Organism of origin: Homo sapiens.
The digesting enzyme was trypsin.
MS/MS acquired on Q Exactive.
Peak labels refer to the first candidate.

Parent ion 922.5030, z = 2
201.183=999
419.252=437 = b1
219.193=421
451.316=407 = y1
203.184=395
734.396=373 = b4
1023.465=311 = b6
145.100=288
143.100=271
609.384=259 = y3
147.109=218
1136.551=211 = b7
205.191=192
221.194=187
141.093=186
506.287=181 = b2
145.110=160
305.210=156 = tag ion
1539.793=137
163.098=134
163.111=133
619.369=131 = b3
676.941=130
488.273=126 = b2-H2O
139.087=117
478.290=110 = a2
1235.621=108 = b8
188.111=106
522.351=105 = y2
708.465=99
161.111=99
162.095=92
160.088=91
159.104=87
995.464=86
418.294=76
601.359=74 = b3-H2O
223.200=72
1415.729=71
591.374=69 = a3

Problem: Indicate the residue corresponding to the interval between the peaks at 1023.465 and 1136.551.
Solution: gap=113.086; residue=leucine or isoleucine (L/I); residue mass=113.084

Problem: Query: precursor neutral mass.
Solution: The m/z less the proton mass (1.00728), all multiplied by 2, is 1842.991 Da.

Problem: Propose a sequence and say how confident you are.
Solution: [iTRAQ8plex]-NSLDC[Carbamidomethyl]EIVSAK[iTRAQ8plex]
Certainty: near certain

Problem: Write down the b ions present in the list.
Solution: b1, b2, b3, b4, b6, b7 and b8.

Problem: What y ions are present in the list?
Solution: y1, y2 and y3.